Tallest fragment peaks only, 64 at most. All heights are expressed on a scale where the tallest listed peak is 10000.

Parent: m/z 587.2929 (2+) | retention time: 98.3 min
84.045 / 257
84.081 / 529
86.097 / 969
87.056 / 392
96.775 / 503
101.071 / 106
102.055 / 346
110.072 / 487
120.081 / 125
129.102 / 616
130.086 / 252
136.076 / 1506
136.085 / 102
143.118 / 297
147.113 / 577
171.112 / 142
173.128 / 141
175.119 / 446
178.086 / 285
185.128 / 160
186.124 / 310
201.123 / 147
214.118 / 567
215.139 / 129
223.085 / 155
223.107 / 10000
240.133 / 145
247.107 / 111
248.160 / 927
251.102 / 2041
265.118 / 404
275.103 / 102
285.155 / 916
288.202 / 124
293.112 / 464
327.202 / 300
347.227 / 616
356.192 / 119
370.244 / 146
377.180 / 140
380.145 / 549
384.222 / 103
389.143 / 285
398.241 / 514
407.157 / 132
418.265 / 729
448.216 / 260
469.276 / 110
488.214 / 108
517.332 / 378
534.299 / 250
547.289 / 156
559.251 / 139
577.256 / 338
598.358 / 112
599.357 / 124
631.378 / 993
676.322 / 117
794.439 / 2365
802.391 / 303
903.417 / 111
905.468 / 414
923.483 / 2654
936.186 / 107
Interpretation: SYEYNVAVTK (very high)
Chemical formula: C53H80N12O18 | Mass error: -0.1 ppm | Share of listed intensity explained: 82% | Neutral mass: 1172.571 Da | Termini: one end was not made by the enzyme | Order not shown by the fragments: S1-Y2
Ions assigned:
84.045 / 257 (imm E-H2O)
84.081 / 529 (imm K-NH3)
86.097 / 969 (unassigned)
87.056 / 392 (imm N)
96.775 / 503 (unassigned)
101.071 / 106 (unassigned)
102.055 / 346 (imm E)
110.072 / 487 (unassigned)
120.081 / 125 (unassigned)
129.102 / 616 (y1-H2O)
130.086 / 252 (y1-NH3)
136.076 / 1506 (imm Y)
136.085 / 102 (unassigned)
143.118 / 297 (internal VA-CO)
147.113 / 577 (y1)
171.112 / 142 (internal VA)
173.128 / 141 (internal VT-CO)
175.119 / 446 (unassigned)
178.086 / 285 (unassigned)
185.128 / 160 (unassigned)
186.124 / 310 (internal NV-CO)
201.123 / 147 (internal VT)
214.118 / 567 (internal NV)
215.139 / 129 (unassigned)
223.085 / 155 (unassigned)
223.107 / 10000 (a2)
240.133 / 145 (unassigned)
247.107 / 111 (unassigned)
248.160 / 927 (y2)
251.102 / 2041 (b2)
265.118 / 404 (internal YE-CO)
275.103 / 102 (internal YE-H2O)
285.155 / 916 (internal NVA)
288.202 / 124 (unassigned)
293.112 / 464 (internal YE)
327.202 / 300 (unassigned)
347.227 / 616 (y3)
356.192 / 119 (unassigned)
370.244 / 146 (unassigned)
377.180 / 140 (internal YNV)
380.145 / 549 (b3)
384.222 / 103 (internal NVAV)
389.143 / 285 (internal EYN-H2O)
398.241 / 514 (unassigned)
407.157 / 132 (internal EYN)
418.265 / 729 (y4)
448.216 / 260 (internal YNVA)
469.276 / 110 (unassigned)
488.214 / 108 (unassigned)
517.332 / 378 (y5)
534.299 / 250 (unassigned)
547.289 / 156 (unassigned)
559.251 / 139 (unassigned)
577.256 / 338 (unassigned)
598.358 / 112 (unassigned)
599.357 / 124 (unassigned)
631.378 / 993 (y6)
676.322 / 117 (unassigned)
794.439 / 2365 (y7)
802.391 / 303 (unassigned)
903.417 / 111 (unassigned)
905.468 / 414 (y8-H2O)
923.483 / 2654 (y8)
936.186 / 107 (unassigned)

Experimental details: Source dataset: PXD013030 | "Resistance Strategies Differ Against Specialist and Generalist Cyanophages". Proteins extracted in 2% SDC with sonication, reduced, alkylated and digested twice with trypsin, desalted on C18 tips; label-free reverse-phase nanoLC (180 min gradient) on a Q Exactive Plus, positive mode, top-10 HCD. Sample conditions: organism: Synechococcus; treatment: cyanophage infection. Digestion enzyme: trypsin. The spectra were recorded with HCD fragmentation.